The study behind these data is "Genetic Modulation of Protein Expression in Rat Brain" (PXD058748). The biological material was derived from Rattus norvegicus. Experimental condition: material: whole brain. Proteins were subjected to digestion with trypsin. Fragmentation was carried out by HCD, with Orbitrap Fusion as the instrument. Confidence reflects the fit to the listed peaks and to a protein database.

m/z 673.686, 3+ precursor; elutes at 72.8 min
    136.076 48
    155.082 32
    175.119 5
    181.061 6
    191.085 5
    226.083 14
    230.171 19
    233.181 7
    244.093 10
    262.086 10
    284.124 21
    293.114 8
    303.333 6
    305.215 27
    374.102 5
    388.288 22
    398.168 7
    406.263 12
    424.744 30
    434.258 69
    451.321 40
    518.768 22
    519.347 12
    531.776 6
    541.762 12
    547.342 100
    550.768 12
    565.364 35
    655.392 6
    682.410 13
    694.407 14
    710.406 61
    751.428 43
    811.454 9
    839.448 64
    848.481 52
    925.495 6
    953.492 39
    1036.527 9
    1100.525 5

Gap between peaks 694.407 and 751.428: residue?
Measured gap 57.021 versus residue mass 57.021: a match to glycine (G).

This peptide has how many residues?
The peptide is 12 residues long.

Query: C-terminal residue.
It is lysine (K).

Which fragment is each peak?
Imm-Y = 136.076, internal PG = 155.082, internal EN-18 = 226.083, internal EN = 244.093, internal NM[Oxidation] = 262.086, internal PGE = 284.124, internal YE = 293.114, cleaved tag = 305.215, internal PGEN = 398.168, a1 = 406.263, y5^2 = 424.744, b1 = 434.258, y1 = 451.321, a2 = 519.347, b2 = 547.342, y2 = 565.364, a3 = 682.410, y3 = 694.407, b3 = 710.406, y4 = 751.428, a4 = 811.454, b4 = 839.448, y5 = 848.481, a5 = 925.495, b5 = 953.492, b6-64 = 1036.527, b6 = 1100.525

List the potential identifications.
[TMTpro]-EIYENM[Oxidation]APGENK[TMTpro] (0.99)

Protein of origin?
26S proteasome non-ATPase regulatory subunit 2 (Psmd2, Q4FZT9), residues 108 to 119.

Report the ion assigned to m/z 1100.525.
For m/z 1100.525, the assignment is b6: the first 6 residues (EIYENM), charge 1+.

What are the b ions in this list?
b1, b2, b3, b4, b5 and b6.

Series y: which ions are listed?
y1, y2, y3, y4 and y5.